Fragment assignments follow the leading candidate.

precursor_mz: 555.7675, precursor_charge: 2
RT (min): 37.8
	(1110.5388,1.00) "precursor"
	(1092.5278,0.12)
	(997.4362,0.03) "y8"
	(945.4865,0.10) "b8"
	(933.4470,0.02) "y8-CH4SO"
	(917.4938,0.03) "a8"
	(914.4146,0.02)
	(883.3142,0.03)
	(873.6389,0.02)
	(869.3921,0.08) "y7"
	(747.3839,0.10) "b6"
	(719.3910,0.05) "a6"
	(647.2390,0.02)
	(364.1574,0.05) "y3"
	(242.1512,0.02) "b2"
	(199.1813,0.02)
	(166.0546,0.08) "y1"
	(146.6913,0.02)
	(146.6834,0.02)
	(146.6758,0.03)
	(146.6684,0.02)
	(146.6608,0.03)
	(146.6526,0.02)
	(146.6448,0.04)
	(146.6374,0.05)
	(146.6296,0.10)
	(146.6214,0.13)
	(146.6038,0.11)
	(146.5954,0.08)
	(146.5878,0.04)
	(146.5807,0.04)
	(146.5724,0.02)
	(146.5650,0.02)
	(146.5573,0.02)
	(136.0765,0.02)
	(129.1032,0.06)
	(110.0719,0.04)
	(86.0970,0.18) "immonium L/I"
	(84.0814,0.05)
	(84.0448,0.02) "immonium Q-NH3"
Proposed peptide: IQDRFSPTM(ox)
Reliability: 0.99
PTMs: oxidation on M9 | Monoisotopic mass: 1109.5175 Da | Precursor error: +2.6 ppm | Bonds covered: 4 of 8 | Organism: Homo sapiens

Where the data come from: Sample origin: Homo sapiens. No protease digestion was performed before the peptides were measured. Note that the instrument was Orbitrap Fusion.